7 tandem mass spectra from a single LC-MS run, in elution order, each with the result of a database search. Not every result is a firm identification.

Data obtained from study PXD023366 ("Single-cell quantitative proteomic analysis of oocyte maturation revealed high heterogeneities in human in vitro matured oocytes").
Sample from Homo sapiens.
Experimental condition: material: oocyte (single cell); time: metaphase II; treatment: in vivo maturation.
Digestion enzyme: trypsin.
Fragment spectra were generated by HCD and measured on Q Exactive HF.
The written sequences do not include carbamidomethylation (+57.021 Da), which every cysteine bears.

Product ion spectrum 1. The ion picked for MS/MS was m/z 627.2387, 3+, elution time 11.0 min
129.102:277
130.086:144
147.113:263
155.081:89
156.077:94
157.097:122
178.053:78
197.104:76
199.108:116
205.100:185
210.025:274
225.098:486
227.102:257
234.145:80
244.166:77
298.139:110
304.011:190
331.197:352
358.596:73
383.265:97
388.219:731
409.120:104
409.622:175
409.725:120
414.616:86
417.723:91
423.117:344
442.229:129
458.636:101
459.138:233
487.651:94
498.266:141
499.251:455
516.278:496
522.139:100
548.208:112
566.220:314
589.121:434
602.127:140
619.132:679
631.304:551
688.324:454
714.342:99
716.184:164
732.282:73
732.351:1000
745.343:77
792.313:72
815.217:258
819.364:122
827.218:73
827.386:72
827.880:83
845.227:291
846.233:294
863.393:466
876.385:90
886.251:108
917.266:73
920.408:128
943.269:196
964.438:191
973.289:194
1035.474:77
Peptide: HSPEDPEATMTDQGPSK plus an iron(III) ion in place of three protons (+52.911 Da), site not determined
How sure: 0.90
Alternatives: none
Ion assignments: [(147.113, "y1"), (234.145, "y2"), (331.197, "y3"), (388.219, "y4"), (516.278, "y5"), (631.304, "y6"), (732.351, "y7"), (863.393, "y8"), (964.438, "y9"), (1035.474, "y10"), (225.098, "b2"), (619.132, "b5"), (716.184, "b6"), (358.596, "b6++"), (845.227, "b7"), (423.117, "b7++"), (458.636, "b8++"), (129.102, "y1-H2O"), (130.086, "y1-NH3"), (157.097, "y3-H2O++"), (498.266, "y5-H2O"), (499.251, "y5-NH3"), (714.342, "y7-H2O"), (827.218, "b7-H2O"), (197.104, "a2"), (155.081, "int GP"), (199.108, "int PE-CO"), (227.102, "int PE"), (298.139, "int PEA"), (846.233, "b7 isotope")]

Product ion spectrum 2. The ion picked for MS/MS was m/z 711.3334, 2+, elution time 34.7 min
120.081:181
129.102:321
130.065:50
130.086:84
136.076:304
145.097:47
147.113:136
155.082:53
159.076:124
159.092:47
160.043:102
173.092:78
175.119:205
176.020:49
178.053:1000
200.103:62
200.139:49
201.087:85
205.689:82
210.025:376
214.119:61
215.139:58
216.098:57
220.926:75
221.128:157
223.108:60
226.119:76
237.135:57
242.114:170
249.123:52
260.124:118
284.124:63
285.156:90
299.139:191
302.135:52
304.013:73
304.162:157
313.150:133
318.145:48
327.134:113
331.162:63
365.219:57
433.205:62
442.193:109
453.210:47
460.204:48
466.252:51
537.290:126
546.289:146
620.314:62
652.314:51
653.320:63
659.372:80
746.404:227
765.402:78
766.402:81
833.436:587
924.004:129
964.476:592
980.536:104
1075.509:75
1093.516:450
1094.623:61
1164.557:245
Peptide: not identified

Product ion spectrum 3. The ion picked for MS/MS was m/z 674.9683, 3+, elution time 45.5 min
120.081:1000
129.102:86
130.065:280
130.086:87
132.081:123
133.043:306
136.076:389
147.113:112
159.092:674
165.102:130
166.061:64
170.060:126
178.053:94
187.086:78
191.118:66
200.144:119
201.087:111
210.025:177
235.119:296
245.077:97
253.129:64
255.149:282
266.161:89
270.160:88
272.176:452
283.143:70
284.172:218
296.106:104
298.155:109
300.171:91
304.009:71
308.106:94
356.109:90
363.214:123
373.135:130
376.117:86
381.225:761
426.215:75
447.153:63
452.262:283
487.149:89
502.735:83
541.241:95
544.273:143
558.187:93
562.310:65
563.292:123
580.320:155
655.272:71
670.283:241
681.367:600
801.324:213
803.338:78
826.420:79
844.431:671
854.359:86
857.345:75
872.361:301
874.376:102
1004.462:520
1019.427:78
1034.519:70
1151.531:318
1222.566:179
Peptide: WLQD[Dehydrated]EM[Oxidation]AFCYTQAPHK
How sure: 0.45
Alternatives: WLQDE[Dehydrated]M[Oxidation]AFCYTQAPHK - 0.40
Ion assignments for the first candidate: [(147.113, "y1"), (284.172, "y2"), (381.225, "y3"), (191.118, "y3++"), (452.262, "y4"), (580.320, "y5"), (681.367, "y6"), (844.431, "y7"), (1004.462, "y8"), (502.735, "y8++"), (1151.531, "y9"), (1222.566, "y10"), (300.171, "b2"), (801.324, "b6"), (872.361, "b7"), (1019.427, "b8"), (129.102, "y1-H2O"), (130.086, "y1-NH3"), (266.161, "y2-H2O"), (363.214, "y3-H2O"), (563.292, "y5-NH3"), (826.420, "y7-H2O"), (272.176, "a2"), (235.119, "int PH"), (308.106, "int FC"), (120.081, "imm(F)"), (133.043, "imm(C(cam))"), (136.076, "imm(Y)"), (159.092, "imm(W)")]

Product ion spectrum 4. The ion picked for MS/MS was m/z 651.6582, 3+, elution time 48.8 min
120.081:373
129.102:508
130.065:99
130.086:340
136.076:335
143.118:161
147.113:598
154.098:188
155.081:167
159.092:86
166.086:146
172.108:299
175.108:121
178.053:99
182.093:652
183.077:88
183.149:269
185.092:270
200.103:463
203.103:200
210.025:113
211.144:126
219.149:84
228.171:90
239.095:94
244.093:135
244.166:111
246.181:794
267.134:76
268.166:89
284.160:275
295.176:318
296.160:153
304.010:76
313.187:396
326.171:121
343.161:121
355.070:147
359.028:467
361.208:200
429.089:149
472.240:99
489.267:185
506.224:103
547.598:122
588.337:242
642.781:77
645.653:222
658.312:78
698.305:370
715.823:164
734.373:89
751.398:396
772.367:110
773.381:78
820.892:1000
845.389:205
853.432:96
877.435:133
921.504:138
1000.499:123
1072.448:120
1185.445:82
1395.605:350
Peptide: QAIPLDENEGIYVQDVK with a sodium ion in place of a proton (+21.982 Da); the site is not settled
How sure: 0.90
Alternatives: none
Ion assignments: [(147.113, "y1"), (246.181, "y2"), (361.208, "y3"), (489.267, "y4"), (588.337, "y5"), (751.398, "y6"), (921.504, "y8"), (658.312, "y11++"), (715.823, "y12++"), (772.367, "y13++"), (820.892, "y14++"), (547.598, "y14+++"), (877.435, "y15++"), (200.103, "b2"), (313.187, "b3"), (129.102, "y1-H2O"), (130.086, "y1-NH3"), (228.171, "y2-H2O"), (472.240, "y4-NH3"), (734.373, "y6-NH3"), (182.093, "b2-H2O"), (183.077, "b2-NH3"), (295.176, "b3-H2O"), (296.160, "b3-NH3"), (1072.448, "b10-NH3"), (172.108, "a2"), (645.653, "parent-H2O+++"), (183.149, "int IP-CO"), (211.144, "int IP"), (244.093, "int NE"), (326.171, "int PLD"), (343.161, "int VQD"), (506.224, "int YVQD"), (136.076, "imm(Y)")]

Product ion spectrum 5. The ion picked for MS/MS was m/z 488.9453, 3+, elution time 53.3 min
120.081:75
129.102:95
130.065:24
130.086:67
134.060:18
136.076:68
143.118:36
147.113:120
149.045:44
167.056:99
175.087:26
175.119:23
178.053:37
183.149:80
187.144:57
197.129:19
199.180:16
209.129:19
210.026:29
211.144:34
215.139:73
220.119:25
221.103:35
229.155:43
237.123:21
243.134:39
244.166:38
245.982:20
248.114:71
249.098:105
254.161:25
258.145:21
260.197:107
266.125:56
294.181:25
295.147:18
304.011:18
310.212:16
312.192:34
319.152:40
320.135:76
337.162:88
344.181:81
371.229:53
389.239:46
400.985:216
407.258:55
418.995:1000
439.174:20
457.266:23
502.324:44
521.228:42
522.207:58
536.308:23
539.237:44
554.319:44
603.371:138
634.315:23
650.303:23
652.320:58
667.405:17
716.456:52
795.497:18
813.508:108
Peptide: QHAW[Oxidation]LPLTIEIK
How sure: 0.90
Alternatives: none
Mass error: +0.3 ppm
Bonds covered: 10 of 11
Ion assignments: [(147.113, "y1"), (260.197, "y2"), (389.239, "y3"), (502.324, "y4"), (603.371, "y5"), (716.456, "y6"), (813.508, "y7"), (407.258, "y7++"), (266.125, "b2"), (337.162, "b3"), (539.237, "b4"), (652.320, "b5"), (129.102, "y1-H2O"), (130.086, "y1-NH3"), (371.229, "y3-H2O"), (795.497, "y7-H2O"), (248.114, "b2-H2O"), (249.098, "b2-NH3"), (319.152, "b3-H2O"), (320.135, "b3-NH3"), (521.228, "b4-H2O"), (522.207, "b4-NH3"), (634.315, "b5-H2O"), (294.181, "int PLT-H2O"), (312.192, "int PLT"), (344.181, "int TIE"), (457.266, "int LTIE"), (554.319, "int PLTIE"), (667.405, "int PLTIEI")]

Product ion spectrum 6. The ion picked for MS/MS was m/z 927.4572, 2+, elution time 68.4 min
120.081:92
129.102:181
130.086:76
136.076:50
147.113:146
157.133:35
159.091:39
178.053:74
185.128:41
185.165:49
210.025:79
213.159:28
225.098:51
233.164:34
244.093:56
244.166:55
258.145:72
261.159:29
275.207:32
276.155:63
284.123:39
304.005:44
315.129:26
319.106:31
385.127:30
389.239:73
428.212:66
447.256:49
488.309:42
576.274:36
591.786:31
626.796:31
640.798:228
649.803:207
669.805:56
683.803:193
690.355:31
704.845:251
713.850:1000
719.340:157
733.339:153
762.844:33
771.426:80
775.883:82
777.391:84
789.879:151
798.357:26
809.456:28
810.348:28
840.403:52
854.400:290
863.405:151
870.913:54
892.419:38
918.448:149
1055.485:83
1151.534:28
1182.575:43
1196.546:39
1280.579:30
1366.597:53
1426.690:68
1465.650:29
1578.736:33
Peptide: no confident match

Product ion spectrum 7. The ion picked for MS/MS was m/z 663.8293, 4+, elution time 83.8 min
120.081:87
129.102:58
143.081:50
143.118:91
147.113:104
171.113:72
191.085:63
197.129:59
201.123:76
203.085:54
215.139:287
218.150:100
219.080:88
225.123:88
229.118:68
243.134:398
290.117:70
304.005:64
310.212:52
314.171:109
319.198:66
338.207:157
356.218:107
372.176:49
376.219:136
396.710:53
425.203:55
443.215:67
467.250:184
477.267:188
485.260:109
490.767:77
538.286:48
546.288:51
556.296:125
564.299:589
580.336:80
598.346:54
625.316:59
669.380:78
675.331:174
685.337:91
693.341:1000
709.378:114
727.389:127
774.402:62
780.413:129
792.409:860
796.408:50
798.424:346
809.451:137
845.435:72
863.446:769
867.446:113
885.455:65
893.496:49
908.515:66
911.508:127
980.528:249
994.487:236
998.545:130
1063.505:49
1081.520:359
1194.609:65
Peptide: ELLELEALSM[Oxidation]AVESTGTAKAEAESR selected as M+1
How sure: 0.90
Alternatives: none
Bonds covered: 8 of 24
Ion assignments: [(243.134, "b2"), (356.218, "b3"), (485.260, "b4"), (598.346, "b5"), (727.389, "b6"), (798.424, "b7"), (911.508, "b8"), (998.545, "b9"), (225.123, "b2-H2O"), (338.207, "b3-H2O"), (467.250, "b4-H2O"), (580.336, "b5-H2O"), (709.378, "b6-H2O"), (780.413, "b7-H2O"), (893.496, "b8-H2O"), (980.528, "b9-H2O"), (215.139, "a2"), (314.171, "int LEA"), (372.176, "int ELE"), (443.215, "int ELEA")]